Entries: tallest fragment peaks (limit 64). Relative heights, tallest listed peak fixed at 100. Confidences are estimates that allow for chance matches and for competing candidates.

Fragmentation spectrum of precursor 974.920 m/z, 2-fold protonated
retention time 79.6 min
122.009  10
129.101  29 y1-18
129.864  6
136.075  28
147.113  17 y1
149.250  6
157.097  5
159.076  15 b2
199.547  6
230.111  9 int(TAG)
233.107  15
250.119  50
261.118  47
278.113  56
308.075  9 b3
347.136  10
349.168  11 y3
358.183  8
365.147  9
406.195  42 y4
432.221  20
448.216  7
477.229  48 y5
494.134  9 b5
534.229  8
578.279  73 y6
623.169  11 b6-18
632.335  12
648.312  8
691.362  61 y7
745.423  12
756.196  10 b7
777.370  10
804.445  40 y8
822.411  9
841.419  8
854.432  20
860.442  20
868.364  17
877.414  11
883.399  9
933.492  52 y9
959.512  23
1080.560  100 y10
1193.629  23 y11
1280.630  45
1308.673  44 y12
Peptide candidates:
1. TGC[Methylthio]GEM[Oxidation]DLFEILTAGSDK (very high, 99%)
PTMs: methylthio (MMTS) blocking on C3 and oxidation on M6
Bond coverage: 14 of 17
Protein: Probable circularly permuted 1,3-beta-glucanase TOS1 (TOS1, P38288)
Neutral mass: 1947.825 Da

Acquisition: The analysed material came from Saccharomyces cerevisiae. Dried EV pellets were lysed in SDS/TCEP, alkylated with MMTS, processed by SP3 and digested with trypsin. Peptides ran on an Evosep One with an 88-min C18 gradient and an Orbitrap Exploris 480, positive-mode DDA with HCD. The peptides result from digestion with trypsin.